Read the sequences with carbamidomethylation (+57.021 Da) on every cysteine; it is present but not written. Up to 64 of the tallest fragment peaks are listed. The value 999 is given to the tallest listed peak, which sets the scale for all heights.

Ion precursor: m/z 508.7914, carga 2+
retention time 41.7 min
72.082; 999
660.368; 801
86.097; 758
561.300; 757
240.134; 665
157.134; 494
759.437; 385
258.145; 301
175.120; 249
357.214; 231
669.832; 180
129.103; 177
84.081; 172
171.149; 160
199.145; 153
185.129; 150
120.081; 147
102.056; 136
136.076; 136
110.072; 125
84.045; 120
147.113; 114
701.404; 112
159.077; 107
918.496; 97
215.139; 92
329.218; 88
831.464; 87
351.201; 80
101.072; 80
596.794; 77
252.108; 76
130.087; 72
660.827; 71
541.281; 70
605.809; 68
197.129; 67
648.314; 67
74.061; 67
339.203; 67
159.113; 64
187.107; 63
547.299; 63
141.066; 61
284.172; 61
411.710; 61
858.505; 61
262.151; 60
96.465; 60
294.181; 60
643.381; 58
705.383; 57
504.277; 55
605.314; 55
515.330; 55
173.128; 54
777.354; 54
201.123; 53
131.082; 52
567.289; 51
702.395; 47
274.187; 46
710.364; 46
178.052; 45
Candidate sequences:
#1 GTVVVGTVER: confident, 99%
Modified residues: none | Monoisotopic mass: 1015.5662 Da | Error: +2.0 ppm | Bonds covered: 6 of 9 | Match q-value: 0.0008 | Taxon: Pristionchus pacificus | Precursor neutral mass: 1015.568 Da | Order taken from the database: G1-T2, T7-E9
Assignments: 72.082 Imm-V, 74.061 Imm-T, 84.045 Imm-E-H2O, 102.056 Imm-E, 131.082 a2, 141.066 b2-H2O, 159.077 b2, 171.149 internal VV-CO, 173.128 internal TV-CO, 175.120 y1, 199.145 internal VV, 201.123 internal TV, 240.134 b3-H2O, 258.145 b3, 329.218 a4, 339.203 b4-H2O, 357.214 b4, 504.277 y4, 561.300 y5, 660.368 y6, 759.437 y7, 858.505 y8

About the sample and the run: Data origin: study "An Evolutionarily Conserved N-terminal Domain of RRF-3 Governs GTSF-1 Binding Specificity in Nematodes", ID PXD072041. Species listed for the study: Caenorhabditis briggsae and Pristionchus pacificus. Sample conditions: material: whole animals (gravid adults); genotype: wild type; treatment: IgG control (rabbit IgG); time: adult; extract: immunoprecipitation. The peptides come from proteins digested with trypsin. Fragment spectra were generated by HCD and measured on Q Exactive Plus.